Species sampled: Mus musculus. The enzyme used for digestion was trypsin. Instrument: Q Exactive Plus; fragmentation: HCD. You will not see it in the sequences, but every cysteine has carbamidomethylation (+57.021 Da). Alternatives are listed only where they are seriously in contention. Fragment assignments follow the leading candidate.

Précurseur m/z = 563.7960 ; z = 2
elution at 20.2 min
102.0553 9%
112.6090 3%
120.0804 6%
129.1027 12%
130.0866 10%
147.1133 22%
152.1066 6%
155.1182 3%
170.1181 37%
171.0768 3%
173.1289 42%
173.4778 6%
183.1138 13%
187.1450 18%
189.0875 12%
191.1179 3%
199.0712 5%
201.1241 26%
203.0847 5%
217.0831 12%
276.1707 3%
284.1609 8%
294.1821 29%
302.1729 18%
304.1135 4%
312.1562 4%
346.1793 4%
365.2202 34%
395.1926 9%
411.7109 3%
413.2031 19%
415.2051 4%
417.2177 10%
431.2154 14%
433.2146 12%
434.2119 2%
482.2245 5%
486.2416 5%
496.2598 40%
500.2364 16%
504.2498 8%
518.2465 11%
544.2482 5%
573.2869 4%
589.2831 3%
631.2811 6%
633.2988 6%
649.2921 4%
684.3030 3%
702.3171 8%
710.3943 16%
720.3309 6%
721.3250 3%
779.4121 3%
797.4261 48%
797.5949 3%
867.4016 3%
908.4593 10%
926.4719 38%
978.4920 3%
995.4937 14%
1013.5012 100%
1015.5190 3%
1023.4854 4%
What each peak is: Imm-E (102.0553), Imm-F (120.0804), y1-H2O (129.1027), y1-NH3 (130.0866), y1 (147.1133), a2 (173.1289), b2-H2O (183.1138), int SE-CO (189.0875), int SE-H2O (199.0712), b2 (201.1241), int MA (203.0847), int SE (217.0831), y2-H2O (276.1707), y2 (294.1821), a3 (302.1729), int SES (304.1135), b3-H2O (312.1562), int K(+86.04)M (346.1793), y3 (365.2202), int ESK(+86.04)-H2O (413.2031), int SK(+86.04)M-H2O (415.2051), int K(+86.04)MA (417.2177), int ESK(+86.04) (431.2154), int SK(+86.04)M (433.2146), y4 (496.2598), int SK(+86.04)MA (504.2498), int SESK(+86.04) (518.2465), y5 (710.3943), y6-H2O (779.4121), y6 (797.4261), y7-H2O (908.4593), y7 (926.4719), y8-H2O (995.4937), y8 (1013.5012)
Ranked matches:
1. ISESK(+86.04)MAFK | good, 90%
Monoisotopic mass: 1125.5740 Da; Precursor error: +3.1 ppm; Explained intensity: 76%; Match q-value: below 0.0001; Precursor neutral mass: 1125.577 Da; Residues the ladder does not order: none